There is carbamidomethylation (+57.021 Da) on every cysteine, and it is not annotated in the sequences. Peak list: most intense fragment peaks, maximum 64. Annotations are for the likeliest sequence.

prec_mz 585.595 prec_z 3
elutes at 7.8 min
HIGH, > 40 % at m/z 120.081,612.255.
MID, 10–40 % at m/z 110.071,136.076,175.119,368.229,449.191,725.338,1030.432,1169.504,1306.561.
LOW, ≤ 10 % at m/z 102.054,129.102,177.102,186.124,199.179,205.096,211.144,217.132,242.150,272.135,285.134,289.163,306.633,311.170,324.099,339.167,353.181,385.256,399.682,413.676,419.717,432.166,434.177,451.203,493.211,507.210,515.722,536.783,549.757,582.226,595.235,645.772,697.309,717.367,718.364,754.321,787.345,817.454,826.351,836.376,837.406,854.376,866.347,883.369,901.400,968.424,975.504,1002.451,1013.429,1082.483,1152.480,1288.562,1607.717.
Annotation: 102.054 [imm E]; 110.071 [imm H]; 120.081 [imm F]; 136.076 [imm Y]; 175.119 [y1]; 177.102 [a2]; 205.096 [b2]; 272.135 [y2-NH3]; 285.134 [FH internal]; 289.163 [y2]; 306.633 [y4++]; 324.099 [YC internal]; 432.166 [y3-NH3]; 449.191 [y3]; 451.203 [b8++]; 507.210 [b9-NH3++]; 515.722 [b9++]; 595.235 [y4-NH3]; 612.255 [y4]; 697.309 [PFHSNN internal]; 725.338 [y5]; 787.345 [b7]; 836.376 [y6-H2O]; 854.376 [y6]; 883.369 [b8-H2O]; 901.400 [b8]; 968.424 [y7]; 1013.429 [b9-NH3]; 1030.432 [b9]; 1082.483 [y8]; 1152.480 [y9-NH3]; 1169.504 [y9]; 1288.562 [b11-H2O]; 1306.561 [b11]; 1607.717 [y13]
Putative IDs:
* FGPFHSNNEIYCNR [firm, 99%]
Formula: C77H107N23O23S; Calculated monoisotopic mass: 1753.7631 Da; Intensity explained: 78%; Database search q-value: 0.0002; Order taken from the database: P3-H5

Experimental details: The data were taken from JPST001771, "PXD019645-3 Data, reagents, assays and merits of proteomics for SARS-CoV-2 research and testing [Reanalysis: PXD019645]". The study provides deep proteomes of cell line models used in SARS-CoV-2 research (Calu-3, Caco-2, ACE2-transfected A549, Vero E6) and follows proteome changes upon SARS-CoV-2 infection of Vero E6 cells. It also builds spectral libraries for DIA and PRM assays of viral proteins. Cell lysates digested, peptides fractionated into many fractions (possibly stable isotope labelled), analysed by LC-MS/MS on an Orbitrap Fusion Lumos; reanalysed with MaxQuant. The proteins underwent trypsin digestion. Tandem mass spectra were obtained on Orbitrap Fusion Lumos.